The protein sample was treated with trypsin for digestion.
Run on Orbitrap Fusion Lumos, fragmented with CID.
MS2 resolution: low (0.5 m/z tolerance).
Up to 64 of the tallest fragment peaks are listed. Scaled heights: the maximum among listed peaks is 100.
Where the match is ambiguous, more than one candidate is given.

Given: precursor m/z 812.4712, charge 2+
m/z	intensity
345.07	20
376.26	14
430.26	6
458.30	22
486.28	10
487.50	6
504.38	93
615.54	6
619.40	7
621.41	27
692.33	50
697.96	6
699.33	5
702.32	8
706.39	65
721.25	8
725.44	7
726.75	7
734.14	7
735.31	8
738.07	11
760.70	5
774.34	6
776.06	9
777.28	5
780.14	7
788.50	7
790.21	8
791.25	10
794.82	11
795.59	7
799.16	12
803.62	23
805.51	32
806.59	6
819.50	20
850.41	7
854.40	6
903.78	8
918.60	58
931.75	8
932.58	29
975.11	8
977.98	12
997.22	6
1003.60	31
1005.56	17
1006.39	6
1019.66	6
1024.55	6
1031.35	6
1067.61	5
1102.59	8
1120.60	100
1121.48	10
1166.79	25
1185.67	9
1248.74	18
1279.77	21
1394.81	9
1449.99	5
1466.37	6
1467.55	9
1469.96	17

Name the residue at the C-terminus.
That is lysine (K).

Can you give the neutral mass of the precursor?
The value is 1622.928 Da, the product of (m/z − 1.00728) and 2.

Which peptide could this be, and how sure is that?
1. [TMT6plex]-DIYALISDQK[TMT6plex] | confident, 99%

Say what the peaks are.
- 1120.60: b8
- 504.38: y2
- 706.39: y4
- 918.60: b6
- 692.33: b4
- 805.51: b5
- 1003.60: y7
- 932.58: y6
- 621.41: b3
- 1166.79: y8
- 803.62: prec-H2O²⁺
- 458.30: b2
- 1279.77: y9
- 819.50: y5
- 345.07: b1
- 1248.74: b9
- 1005.56: b7
- 376.26: y1
- 486.28: y2-H2O
- 1121.48: b8 iso1
- 1102.59: b8-H2O
- 619.40: y3
- 788.50: b5-NH3
- 430.26: a2
- 1006.39: b7 iso1
- 806.59: b5 iso1

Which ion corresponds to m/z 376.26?
Assignment for m/z 376.26: y1, i.e. the last residue (K), charge 1+.

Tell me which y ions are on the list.
y1, y2, y3, y4, y5, y6, y7, y8 and y9.

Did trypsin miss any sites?
Missed cleavages: none.